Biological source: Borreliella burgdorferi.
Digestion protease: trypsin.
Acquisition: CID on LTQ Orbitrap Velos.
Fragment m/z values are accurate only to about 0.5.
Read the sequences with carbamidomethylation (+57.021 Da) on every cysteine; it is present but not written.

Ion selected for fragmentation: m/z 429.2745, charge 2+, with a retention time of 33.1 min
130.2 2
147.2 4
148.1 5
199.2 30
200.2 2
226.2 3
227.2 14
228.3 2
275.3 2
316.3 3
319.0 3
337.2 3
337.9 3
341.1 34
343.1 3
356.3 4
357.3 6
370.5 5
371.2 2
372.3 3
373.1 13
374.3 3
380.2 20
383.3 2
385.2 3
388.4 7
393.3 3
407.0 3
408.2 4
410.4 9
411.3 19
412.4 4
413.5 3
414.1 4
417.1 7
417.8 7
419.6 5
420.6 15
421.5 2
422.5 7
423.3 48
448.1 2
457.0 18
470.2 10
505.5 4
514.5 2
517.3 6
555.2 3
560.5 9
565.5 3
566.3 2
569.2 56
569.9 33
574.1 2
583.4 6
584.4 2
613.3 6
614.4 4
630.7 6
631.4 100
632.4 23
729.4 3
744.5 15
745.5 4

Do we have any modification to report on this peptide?
No modifications to list.

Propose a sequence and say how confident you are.
IINEIKK, 99%

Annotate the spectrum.
147.2,y1
275.3,y2
388.4,y3
517.3,y4
631.4,y5
744.5,y6
373.1,y6^2+
227.2,b2
341.1,b3
470.2,b4
583.4,b5
371.2,y3-NH3
613.3,y5-H2O
199.2,a2
420.6,precursor-H2O^2+
584.4,b5 13C
632.4,y5 13C
745.5,y6 13C

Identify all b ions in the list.
b2, b3, b4 and b5.

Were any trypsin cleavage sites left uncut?
The sequence shows 1: after K6.

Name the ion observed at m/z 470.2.
The peak at m/z 470.2 belongs to b4, i.e. the first 4 residues (IINE), charge 1+.

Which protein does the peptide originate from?
PTS system, cellobiose-specific IIA component (H7C637), residues 109 to 115.